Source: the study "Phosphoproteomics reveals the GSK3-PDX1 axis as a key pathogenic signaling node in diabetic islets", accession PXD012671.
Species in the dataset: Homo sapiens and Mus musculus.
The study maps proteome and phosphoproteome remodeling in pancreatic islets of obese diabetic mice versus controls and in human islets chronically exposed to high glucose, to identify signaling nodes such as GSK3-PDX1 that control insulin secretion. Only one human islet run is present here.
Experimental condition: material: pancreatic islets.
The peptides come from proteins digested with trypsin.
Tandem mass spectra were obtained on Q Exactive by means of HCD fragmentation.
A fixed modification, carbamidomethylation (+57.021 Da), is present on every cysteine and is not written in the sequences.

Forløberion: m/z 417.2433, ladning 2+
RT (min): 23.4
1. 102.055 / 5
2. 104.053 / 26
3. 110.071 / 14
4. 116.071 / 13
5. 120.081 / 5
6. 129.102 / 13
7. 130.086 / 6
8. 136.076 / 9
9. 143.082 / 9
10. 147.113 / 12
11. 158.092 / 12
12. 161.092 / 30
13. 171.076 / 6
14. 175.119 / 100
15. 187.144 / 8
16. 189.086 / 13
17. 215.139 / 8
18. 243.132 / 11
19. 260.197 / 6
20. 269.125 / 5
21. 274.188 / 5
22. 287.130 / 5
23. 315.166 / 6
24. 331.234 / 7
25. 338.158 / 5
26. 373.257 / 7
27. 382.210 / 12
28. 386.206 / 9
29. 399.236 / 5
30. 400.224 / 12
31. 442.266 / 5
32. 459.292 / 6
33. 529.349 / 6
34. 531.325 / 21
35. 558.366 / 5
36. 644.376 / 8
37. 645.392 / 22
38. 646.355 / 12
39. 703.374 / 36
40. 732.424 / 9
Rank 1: TSSVQALK
Est. probability: 90%
Molecular formula: C35H64N10O13
Mass error: +7.9 ppm
Cleavages seen: 6 of 7
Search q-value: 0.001
Observed mass: 832.472 Da
Order not shown by the fragments: S3-V4
Peak assignments: 161.092 -> a2, 645.392 -> y6, 189.086 -> b2, 129.102 -> y1-H2O, 147.113 -> y1, 732.424 -> y7, 386.206 -> internal-SVQA, 331.234 -> y3, 459.292 -> y4, 315.166 -> internal-SVQ, 260.197 -> y2, 130.086 -> y1-NH3, 171.076 -> b2-H2O, 442.266 -> y4-NH3